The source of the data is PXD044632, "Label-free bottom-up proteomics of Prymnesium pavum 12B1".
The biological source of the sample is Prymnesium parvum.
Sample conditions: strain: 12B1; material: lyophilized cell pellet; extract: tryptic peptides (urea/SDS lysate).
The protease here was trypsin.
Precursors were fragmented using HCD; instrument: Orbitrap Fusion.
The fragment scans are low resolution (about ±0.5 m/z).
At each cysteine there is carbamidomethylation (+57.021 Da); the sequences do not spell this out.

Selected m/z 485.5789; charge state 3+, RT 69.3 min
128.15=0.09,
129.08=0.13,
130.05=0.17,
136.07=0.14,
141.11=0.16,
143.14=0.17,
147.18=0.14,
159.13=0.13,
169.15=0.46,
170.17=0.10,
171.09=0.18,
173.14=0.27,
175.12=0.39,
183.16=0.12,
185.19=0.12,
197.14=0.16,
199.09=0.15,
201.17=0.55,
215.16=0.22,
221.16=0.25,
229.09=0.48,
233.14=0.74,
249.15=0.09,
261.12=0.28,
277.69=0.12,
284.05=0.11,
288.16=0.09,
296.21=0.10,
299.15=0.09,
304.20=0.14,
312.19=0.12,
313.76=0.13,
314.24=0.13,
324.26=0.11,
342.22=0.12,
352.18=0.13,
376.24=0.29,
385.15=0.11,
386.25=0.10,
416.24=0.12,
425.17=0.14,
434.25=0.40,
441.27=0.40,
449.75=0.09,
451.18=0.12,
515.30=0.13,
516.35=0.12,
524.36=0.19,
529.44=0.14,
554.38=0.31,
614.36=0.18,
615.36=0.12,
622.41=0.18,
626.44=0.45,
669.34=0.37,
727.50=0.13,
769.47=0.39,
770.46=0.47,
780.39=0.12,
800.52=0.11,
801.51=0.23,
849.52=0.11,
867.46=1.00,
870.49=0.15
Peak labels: 175.12 y1, 304.20 y2, 441.27 y3, 221.16 y3++, 554.38 y4, 277.69 y4++, 669.34 y5, 770.46 y6, 867.46 y7, 434.25 y7++, 261.12 b2, 376.24 b3, 451.18 b8++, 233.14 a2
Rank 1: M[+15.9949]LDLVPTDIHER
Reliability: 0.99
Modified residues: oxidation on M1
Chemical formula: C62H103N17O21S
Calculated monoisotopic mass: 1453.7235 Da
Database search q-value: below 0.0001
Source protein: Fructose-1,6-bisphosphatase, cytosolic (AB1Y20_002302, A0AB34JBB3)
Taxon: Prymnesium parvum
Observed mass: 1453.715 Da
Residues the ladder does not order: M1-L2, L4-V5